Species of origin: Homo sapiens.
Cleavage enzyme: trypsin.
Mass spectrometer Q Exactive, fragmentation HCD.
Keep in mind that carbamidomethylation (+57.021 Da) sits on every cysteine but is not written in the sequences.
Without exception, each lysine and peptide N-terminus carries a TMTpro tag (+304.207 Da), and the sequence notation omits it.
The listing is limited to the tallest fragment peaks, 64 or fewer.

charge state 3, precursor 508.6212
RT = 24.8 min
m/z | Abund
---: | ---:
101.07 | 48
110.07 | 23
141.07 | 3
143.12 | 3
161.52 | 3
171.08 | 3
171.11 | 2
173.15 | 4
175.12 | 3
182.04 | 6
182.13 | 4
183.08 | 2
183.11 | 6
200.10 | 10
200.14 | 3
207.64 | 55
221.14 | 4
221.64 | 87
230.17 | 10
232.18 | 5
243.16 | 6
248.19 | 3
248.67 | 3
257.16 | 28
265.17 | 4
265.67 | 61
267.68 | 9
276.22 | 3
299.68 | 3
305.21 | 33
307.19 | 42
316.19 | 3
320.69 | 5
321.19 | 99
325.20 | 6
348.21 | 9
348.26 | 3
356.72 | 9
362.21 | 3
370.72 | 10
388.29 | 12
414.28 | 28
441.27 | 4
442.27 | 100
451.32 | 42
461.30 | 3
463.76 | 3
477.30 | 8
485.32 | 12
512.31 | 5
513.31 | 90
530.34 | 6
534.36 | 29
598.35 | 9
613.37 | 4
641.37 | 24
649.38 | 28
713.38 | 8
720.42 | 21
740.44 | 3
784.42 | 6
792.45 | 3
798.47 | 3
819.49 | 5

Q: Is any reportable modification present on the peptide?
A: Yes, the peptide bears oxidation on M7.

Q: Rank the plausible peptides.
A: {"HAQVADM[+15.9949]K": 0.99}

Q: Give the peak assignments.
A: y1+ 451.32, y2+ 598.35, y2++ 299.68, y3+ 713.38, y4+ 784.42, b1+ 442.27, b1++ 221.64, b2+ 513.31, b2++ 257.16, b3+ 641.37, b3++ 321.19, b4+ 740.44, b4++ 370.72, b6++ 463.76, y2-CH4SO+ 534.36, y2-CH4SO++ 267.68, y3-CH4SO+ 649.38, y4-CH4SO+ 720.42, y5-CH4SO+ 819.49, b4-NH3++ 362.21, a1+ 414.28, a2+ 485.32, a3+ 613.37, int VA-CO 143.12, int VA 171.11, int AQ 200.10, imm(Q) 101.07, imm(H) 110.07, tag ion 305.21